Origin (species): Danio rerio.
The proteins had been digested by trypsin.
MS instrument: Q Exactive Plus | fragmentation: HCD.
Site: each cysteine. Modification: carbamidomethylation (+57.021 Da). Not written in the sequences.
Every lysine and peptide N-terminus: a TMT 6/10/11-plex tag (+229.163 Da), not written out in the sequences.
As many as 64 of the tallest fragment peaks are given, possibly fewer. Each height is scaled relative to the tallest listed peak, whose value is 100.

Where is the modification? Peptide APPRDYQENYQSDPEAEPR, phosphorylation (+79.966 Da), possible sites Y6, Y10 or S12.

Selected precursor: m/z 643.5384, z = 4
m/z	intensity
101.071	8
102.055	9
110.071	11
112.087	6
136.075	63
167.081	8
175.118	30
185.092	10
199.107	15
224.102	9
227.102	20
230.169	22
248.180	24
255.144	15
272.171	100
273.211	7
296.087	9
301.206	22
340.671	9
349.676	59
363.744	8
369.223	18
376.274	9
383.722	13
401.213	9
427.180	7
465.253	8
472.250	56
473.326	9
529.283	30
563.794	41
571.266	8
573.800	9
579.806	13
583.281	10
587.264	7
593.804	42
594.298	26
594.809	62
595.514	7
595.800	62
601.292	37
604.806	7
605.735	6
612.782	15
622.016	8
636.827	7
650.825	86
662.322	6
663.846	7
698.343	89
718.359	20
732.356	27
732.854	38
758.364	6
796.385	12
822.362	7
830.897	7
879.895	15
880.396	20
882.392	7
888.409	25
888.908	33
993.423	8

The modification is on S12: APPRDYQENYQS(+79.97)DPEAEPR. Judged by b10++ at 732.356 and b11++ at 796.385, the fit is to S12 and not to Y10. For b7++ at 529.283, b8++ at 593.804 and b9++ at 650.825, S12 gives a match and placement on Y6 gives none.

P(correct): 99%
Interpreted peaks: Q immonium 101.071, E immonium 102.055, R-NH3 immonium 112.087, Y immonium 136.075, y1 175.118, int. PE-CO 199.107, int. PE 227.102, whole tag 230.169, y2-NH3 255.144, y2 272.171, a1 273.211, b1 301.206, y6-H2O++ 340.671, y6++ 349.676, b5++ 383.722, y3 401.213, int. PEAE 427.180, b6++ 465.253, y4 472.250, b7++ 529.283, y5-H2O 583.281, y10-H3PO4++ 587.264, b8++ 593.804, y5 601.292, b9++ 650.825, y6 698.343, b10++ 732.356, b10++ iso1 732.854, b11++ 796.385, b12-H3PO4++ 830.897, y8-H3PO4 882.392, b13-H3PO4++ 888.409, b13-H3PO4++ iso1 888.908